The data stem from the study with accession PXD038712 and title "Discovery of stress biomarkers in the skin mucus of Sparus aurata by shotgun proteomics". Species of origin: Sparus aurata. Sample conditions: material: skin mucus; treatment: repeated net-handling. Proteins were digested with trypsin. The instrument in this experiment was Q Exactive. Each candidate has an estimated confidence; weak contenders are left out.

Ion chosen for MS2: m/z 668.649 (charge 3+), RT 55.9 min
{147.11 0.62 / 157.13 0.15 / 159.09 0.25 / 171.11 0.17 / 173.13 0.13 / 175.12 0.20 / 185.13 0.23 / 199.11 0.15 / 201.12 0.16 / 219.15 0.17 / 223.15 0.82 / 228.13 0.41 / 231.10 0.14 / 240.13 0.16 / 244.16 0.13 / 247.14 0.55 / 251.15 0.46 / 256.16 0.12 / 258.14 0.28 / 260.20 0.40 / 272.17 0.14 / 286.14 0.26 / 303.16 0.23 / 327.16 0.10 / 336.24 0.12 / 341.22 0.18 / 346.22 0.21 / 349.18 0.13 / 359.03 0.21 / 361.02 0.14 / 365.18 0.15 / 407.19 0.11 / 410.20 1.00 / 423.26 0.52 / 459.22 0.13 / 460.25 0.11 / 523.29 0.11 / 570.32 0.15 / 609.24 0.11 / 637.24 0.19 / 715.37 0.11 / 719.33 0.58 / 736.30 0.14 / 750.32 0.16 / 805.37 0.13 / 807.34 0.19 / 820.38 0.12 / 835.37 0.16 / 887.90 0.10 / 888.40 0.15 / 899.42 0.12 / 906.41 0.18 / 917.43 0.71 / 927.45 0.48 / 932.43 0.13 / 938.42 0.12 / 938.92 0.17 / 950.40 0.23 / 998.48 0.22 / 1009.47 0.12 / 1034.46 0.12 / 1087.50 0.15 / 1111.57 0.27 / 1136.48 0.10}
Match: KTEEFDLSHPTPSQMEK (firm)
Modifications: none | Theoretical neutral mass: 2002.9306 Da | Share of listed intensity explained: 26% | Cleavages seen: 8 of 16 | Source protein: Tripeptidyl-peptidase 2 (TPP2, A0A671TKE1) | Protein positions: 152-168 | Organism: Sparus aurata | Residues the ladder does not order: E3-D6, L7-H9, P12-Q14, M15-E16
Ion assignments: {"y8+": 917.43, "y1+": 147.11, "y6+": 719.33, "y2-H2O+": 258.14, "int TPS": 286.14, "y16++ M+1": 938.92, "b6+": 750.32, "y15++ M+1": 888.40, "b9+": 1087.50, "b8-H2O+": 932.43, "y8++": 459.22, "y7+": 820.38, "y8-H2O+": 899.42, "y16++": 938.42, "y3+": 407.19, "y15++": 887.90}